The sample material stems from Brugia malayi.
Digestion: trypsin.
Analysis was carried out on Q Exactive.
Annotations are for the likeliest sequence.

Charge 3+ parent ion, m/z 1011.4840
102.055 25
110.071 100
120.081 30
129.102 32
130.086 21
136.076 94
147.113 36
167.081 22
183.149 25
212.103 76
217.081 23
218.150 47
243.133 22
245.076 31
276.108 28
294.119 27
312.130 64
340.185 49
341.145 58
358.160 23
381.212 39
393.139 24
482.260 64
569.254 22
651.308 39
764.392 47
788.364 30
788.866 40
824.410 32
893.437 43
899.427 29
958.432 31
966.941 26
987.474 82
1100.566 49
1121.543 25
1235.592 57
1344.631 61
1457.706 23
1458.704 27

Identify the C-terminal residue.
Lysine (K).

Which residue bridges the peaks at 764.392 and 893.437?
Observed 129.045, residue mass 129.043, matched to glutamate (E).

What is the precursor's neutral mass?
3031.430 Da. Working: subtract the proton mass 1.00728 from the m/z, then multiply by 3.

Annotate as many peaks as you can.
110.071 -> imm H; 136.076 -> imm Y; 987.474 -> y8; 212.103 -> internal NP; 312.130 -> b3; 482.260 -> y4; 1344.631 -> y11; 341.145 -> internal PNE; 1235.592 -> b11; 340.185 -> internal PIE; 1100.566 -> y9; 764.392 -> b7; 218.150 -> y2; 893.437 -> b8; 788.866 -> b14++ iso1; 381.212 -> y3; 651.308 -> b6; 147.113 -> y1; 824.410 -> y7; 129.102 -> y1-H2O; 245.076 -> internal DE; 958.432 -> b17-NH3++; 788.364 -> b14++; 899.427 -> y15++; 294.119 -> b3-H2O; 1458.704 -> y12 iso1; 966.941 -> b17++; 102.055 -> imm E; 1121.543 -> b10; 393.139 -> internal YDN; 1457.706 -> y12; 217.081 -> internal DE-CO; 358.160 -> internal EID; 243.133 -> internal IE; 569.254 -> internal PNELD; 130.086 -> y1-NH3

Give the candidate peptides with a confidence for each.
SSHPIEIEIDNPNELDEIYDNITYAK - very high

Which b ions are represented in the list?
b3, b6, b7, b8, b10, b11, b14 and b17.